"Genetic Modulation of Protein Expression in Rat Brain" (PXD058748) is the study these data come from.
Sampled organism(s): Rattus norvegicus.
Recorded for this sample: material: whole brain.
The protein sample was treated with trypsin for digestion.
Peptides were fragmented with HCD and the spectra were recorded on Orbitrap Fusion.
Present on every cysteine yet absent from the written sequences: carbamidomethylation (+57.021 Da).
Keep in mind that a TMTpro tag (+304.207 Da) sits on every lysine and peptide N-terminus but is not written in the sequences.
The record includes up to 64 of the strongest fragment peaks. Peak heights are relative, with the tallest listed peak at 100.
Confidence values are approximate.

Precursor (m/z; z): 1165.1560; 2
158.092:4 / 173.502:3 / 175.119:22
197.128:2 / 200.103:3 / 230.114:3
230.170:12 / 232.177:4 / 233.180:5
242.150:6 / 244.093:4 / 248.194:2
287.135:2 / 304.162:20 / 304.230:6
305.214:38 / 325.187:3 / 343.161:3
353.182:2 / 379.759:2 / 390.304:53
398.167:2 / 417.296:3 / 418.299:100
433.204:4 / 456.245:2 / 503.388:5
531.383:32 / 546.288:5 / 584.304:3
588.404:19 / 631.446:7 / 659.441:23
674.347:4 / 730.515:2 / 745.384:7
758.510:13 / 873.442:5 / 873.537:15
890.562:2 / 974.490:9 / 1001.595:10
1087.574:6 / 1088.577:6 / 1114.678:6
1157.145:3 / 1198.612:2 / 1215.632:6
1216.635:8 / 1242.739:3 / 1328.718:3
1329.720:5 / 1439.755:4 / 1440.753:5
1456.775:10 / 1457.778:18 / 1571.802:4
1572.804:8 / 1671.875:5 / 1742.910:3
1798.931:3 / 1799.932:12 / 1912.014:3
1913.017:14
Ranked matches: {"IIGAVDQIQLTQAQLEER": "secure"}
Mods: only the fixed ones; Error: +0.0 ppm; Intensity explained: 81%; Bonds covered: 17 of 17; Species: Rattus norvegicus
Ion assignments: y1+ +R 175.119; y2+ +E 304.162; y3+ +E 433.204; y4+ +L 546.288; y5+ +Q 674.347; y6+ +A 745.384; y7+ +Q 873.442; y8+ +T 974.490; y9+ +L 1087.574; y10+ +Q 1215.632; y11+ +I 1328.718; y12+ +Q 1456.775; y13+ +D 1571.802; y16+ +GAV 1798.931; y17+ +I 1912.014; b1+ +I 418.299; b2+ +I 531.383; b3+ +G 588.404; b4+ +A 659.441; b5+ +V 758.510; b6+ +D 873.537; b7+ +Q 1001.595; b8+ +I 1114.678; b9+ +Q 1242.739; y1-NH3+ 158.092; y2-NH3+ 287.135; y10-NH3+ 1198.612; y12-NH3+ 1439.755; a1+ 390.304; a2+ 503.388; a4+ 631.446; a5+ 730.515; internal QA 200.103; internal TQ 230.114; internal QI 242.150; internal DQ 244.093; internal VDQ 343.161; internal VDQI 456.245; whole tag 305.214; y9+ isotope 1088.577; y10+ isotope 1216.635; y11+ isotope 1329.720; y12-NH3+ isotope 1440.753